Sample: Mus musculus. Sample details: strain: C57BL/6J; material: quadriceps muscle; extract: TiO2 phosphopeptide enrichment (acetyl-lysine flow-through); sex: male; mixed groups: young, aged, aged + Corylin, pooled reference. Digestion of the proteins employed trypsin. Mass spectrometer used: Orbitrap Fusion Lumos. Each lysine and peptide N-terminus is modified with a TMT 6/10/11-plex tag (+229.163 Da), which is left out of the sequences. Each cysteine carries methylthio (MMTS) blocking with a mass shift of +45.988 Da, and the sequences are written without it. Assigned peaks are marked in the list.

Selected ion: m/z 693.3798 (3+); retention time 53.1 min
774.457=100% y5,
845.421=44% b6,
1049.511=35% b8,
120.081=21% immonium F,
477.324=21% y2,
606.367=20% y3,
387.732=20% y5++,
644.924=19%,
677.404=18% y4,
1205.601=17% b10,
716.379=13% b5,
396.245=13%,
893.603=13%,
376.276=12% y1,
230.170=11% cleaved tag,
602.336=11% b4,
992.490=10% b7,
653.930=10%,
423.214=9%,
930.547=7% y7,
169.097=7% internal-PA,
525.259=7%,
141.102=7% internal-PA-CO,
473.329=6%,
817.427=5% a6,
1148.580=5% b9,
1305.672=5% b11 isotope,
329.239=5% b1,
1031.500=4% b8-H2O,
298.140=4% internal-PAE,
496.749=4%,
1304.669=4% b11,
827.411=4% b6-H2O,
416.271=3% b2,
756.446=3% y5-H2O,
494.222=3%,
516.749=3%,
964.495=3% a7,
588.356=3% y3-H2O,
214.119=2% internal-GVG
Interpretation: VSGENEFGVGVPAETK
Certainty: secure
Next best: none close
PTMs: only the fixed ones; Molecular formula: C86[13C]8H150N20[15N]2O30; Calculated monoisotopic mass: 2077.1097 Da; Explained intensity: 83%; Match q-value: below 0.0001; Protein match: Titin (Ttn, A2ASS6); Residues whose order the peaks leave open: G3-E4